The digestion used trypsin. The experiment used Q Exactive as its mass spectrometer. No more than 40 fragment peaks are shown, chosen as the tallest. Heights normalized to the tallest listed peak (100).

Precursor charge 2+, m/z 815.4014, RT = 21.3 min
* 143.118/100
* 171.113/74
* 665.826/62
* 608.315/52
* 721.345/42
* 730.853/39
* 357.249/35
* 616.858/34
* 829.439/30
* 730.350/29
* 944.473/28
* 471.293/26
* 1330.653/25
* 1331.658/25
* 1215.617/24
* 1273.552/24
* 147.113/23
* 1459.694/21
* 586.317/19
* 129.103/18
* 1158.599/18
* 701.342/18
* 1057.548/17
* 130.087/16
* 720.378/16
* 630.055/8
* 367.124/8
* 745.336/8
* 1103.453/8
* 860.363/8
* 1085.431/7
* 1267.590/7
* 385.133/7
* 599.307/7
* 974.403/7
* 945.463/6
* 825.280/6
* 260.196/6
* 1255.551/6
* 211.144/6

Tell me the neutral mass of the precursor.
Applying (m/z − 1.00728) × 2 yields 1628.788 Da.

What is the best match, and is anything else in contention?
- AVEN[Deamidated]GTLDKDDNPLK: 0.99

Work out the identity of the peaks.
{"147.113": "y1 +K", "260.196": "y2 +L", "357.249": "y3 +P", "471.293": "y4 +N", "586.317": "y5 +D", "701.342": "y6 +D", "829.439": "y7 +K", "944.473": "y8 +D", "1057.548": "y9 +L", "1158.599": "y10 +T", "1215.617": "y11 +G", "608.315": "y11++", "1330.653": "y12 +N[Deamidated]", "665.826": "y12++", "1459.694": "y13 +E", "730.350": "y13++", "171.113": "b2 +AV", "1273.552": "b12", "129.103": "y1-H2O", "130.087": "y1-NH3", "599.307": "y11-H2O++", "721.345": "y13-H2O++", "1255.551": "b12-H2O", "143.118": "a2", "211.144": "PL internal", "730.853": "y13++ isotope", "1331.658": "y12 isotope"}